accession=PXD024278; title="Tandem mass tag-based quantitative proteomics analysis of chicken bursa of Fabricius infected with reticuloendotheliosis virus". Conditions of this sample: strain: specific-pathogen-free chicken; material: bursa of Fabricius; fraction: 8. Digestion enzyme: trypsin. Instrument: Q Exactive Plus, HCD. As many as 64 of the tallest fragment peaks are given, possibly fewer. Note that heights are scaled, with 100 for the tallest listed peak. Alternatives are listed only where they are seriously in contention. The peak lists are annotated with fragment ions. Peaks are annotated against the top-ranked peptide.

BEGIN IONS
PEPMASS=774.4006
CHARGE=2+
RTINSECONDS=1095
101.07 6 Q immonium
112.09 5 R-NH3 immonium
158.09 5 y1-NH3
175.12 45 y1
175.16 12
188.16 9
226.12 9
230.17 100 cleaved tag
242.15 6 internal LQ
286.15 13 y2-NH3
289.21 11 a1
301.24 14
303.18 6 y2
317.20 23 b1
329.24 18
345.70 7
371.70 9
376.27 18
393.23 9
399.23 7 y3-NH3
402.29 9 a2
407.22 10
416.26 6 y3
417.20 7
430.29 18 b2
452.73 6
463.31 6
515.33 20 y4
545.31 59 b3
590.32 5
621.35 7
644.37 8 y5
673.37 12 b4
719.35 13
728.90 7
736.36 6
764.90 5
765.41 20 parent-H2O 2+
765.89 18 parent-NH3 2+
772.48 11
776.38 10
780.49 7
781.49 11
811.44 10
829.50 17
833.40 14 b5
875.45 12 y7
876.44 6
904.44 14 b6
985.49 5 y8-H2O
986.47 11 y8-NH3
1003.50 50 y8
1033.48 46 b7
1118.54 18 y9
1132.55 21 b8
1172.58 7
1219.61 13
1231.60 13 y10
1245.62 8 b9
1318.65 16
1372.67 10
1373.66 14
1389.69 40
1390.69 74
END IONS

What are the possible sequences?
[TMT6plex]-SLDQC[Carbamidomethyl]AEVLQR
Confidence: 90%

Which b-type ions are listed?
b1, b2, b3, b4, b5, b6, b7, b8 and b9.

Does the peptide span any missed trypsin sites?
It has none.

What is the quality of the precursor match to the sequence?
The mass error is -7.1 ppm, as the calculated m/z is 774.4061.

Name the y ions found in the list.
y1, y2, y3, y4, y5, y7, y8, y9 and y10.